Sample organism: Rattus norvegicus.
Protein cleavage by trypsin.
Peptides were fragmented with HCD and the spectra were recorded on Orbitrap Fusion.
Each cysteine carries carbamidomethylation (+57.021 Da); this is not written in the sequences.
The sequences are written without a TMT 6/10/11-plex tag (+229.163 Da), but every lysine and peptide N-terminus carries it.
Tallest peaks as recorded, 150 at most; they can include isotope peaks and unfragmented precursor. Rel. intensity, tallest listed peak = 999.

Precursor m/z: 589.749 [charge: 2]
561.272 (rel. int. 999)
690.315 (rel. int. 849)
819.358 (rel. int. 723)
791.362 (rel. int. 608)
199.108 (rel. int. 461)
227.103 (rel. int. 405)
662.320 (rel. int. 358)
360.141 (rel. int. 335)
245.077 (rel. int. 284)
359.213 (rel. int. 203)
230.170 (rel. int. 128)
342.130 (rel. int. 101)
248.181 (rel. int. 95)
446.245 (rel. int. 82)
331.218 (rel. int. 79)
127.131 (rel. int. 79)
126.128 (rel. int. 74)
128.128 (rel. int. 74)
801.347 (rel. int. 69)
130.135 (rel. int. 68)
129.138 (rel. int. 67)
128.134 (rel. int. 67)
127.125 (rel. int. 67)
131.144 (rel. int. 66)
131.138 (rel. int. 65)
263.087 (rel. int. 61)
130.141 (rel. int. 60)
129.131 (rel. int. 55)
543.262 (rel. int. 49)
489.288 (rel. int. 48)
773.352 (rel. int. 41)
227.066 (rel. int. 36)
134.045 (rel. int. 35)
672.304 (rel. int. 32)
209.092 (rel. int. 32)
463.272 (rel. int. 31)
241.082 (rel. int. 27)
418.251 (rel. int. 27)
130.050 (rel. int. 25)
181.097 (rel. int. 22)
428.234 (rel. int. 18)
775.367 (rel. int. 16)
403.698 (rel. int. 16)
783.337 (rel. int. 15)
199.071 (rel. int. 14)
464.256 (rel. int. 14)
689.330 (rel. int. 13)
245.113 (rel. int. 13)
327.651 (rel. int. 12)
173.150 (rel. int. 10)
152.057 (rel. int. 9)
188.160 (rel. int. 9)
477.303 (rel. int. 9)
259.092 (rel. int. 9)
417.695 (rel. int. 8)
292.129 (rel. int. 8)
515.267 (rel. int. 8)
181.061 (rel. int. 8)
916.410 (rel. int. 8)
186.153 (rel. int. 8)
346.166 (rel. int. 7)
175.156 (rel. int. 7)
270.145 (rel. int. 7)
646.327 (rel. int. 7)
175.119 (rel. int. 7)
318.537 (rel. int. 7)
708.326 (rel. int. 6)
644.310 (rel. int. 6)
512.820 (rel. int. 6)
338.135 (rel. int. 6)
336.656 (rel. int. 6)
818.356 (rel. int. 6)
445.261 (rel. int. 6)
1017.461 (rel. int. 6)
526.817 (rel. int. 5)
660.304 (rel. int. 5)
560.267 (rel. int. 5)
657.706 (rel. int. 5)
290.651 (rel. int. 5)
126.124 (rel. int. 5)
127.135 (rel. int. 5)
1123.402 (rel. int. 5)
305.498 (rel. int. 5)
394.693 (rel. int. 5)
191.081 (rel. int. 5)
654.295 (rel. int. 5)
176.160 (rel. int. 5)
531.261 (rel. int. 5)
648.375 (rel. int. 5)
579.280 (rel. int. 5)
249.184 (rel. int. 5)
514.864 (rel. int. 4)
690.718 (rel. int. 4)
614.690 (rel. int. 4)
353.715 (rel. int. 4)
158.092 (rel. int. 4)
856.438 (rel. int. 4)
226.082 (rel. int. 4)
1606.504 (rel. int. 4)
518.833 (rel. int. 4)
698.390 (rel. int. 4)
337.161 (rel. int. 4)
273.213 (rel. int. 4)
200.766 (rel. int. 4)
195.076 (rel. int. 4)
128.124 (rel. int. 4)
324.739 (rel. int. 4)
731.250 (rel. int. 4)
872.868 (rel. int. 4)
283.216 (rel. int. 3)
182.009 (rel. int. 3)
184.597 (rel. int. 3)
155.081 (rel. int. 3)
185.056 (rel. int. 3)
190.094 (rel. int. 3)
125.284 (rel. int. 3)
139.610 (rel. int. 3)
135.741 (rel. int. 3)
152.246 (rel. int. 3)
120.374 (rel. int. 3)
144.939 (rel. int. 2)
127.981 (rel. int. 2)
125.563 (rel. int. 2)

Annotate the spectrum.
  134.045 y1 +D
  263.087 y2 +E
  360.141 y3 +P
  359.213 b1 +E
  446.245 b2 +S
  561.272 b3 +D
  690.315 b4 +E
  819.358 b5 +E
  916.410 b6 +P
  245.077 y2-H2O
  342.130 y3-H2O
  428.234 b2-H2O
  543.262 b3-H2O
  672.304 b4-H2O
  801.347 b5-H2O
  331.218 a1
  418.251 a2
  662.320 a4
  791.362 a5
  199.108 int EP-CO
  209.092 int EP-H2O
  227.103 int EP
  241.082 int EE-H2O
  259.092 int EE
  230.170 intact tag
  126.124 reporter
  126.128 reporter
  127.125 reporter
  127.131 reporter
  127.135 reporter
  128.124 reporter
  128.128 reporter
  128.134 reporter
  129.131 reporter
  129.138 reporter
  130.135 reporter
  130.141 reporter
  131.138 reporter
  131.144 reporter

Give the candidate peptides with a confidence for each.
ESDEEPED
Est. probability: 0.99

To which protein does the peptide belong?
DIS3-like exonuclease 2 (Dis3l2, A0A0G2K6W6), residues 883 to 890.